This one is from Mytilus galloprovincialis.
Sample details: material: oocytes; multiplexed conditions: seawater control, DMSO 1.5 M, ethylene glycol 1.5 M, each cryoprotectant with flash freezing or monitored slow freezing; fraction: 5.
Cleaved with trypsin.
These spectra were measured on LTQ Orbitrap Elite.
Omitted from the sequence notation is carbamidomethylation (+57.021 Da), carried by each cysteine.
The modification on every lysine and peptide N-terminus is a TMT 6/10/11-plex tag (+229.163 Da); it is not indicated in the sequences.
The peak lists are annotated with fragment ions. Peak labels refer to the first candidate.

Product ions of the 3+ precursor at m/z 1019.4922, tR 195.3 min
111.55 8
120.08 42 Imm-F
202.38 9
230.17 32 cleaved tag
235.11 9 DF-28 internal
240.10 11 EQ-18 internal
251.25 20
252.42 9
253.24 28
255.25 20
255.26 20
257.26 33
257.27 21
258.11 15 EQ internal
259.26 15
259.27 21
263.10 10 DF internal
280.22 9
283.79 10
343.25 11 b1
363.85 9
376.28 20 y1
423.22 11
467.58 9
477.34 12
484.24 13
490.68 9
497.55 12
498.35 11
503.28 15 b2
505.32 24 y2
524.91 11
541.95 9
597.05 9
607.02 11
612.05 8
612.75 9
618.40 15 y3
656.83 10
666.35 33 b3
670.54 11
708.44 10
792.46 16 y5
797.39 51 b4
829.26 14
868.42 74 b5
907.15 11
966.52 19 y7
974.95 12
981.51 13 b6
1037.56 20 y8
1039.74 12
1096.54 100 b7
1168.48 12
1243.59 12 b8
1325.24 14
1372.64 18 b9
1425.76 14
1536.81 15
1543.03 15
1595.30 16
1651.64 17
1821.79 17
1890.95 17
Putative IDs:
- LCYMALDFEQEMSTAASSSSLEK: 0.99
Theoretical neutral mass: 3055.4594 Da
Explained intensity: 49%
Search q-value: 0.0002
Residues the ladder does not order: Q10-A15